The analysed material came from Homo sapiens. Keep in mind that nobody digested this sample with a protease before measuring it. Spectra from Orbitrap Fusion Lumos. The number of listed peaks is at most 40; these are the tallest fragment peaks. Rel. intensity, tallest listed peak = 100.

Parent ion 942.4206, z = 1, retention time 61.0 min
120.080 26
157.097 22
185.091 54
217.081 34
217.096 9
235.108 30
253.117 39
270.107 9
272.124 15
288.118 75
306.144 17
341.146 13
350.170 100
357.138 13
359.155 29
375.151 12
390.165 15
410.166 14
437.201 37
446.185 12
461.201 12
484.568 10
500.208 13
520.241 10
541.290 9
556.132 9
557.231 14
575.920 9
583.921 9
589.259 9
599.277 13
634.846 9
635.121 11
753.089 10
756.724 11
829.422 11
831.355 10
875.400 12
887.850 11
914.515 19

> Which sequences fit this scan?
SEAAFSPSF, probability 99%

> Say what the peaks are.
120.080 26 imm(F)
157.097 22 SP-CO internal
185.091 54 SP internal
217.081 34 b2
217.096 9 ?
235.108 30 y2-H2O
253.117 39 y2
270.107 9 ?
272.124 15 EAA internal
288.118 75 b3
306.144 17 AFS internal
341.146 13 b4-H2O
350.170 100 y3
357.138 13 ?
359.155 29 b4
375.151 12 ?
390.165 15 ?
410.166 14 ?
437.201 37 y4
446.185 12 ?
461.201 12 ?
484.568 10 ?
500.208 13 ?
520.241 10 ?
541.290 9 ?
556.132 9 ?
557.231 14 ?
575.920 9 ?
583.921 9 ?
589.259 9 ?
599.277 13 ?
634.846 9 ?
635.121 11 ?
753.089 10 ?
756.724 11 ?
829.422 11 ?
831.355 10 ?
875.400 12 ?
887.850 11 ?
914.515 19 ?

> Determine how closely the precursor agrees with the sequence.
Using the theoretical m/z of 942.4203, one obtains an error of +0.3 ppm.

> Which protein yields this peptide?
Inositol polyphosphate 1-phosphatase (INPP1, P49441), residues 252 to 260.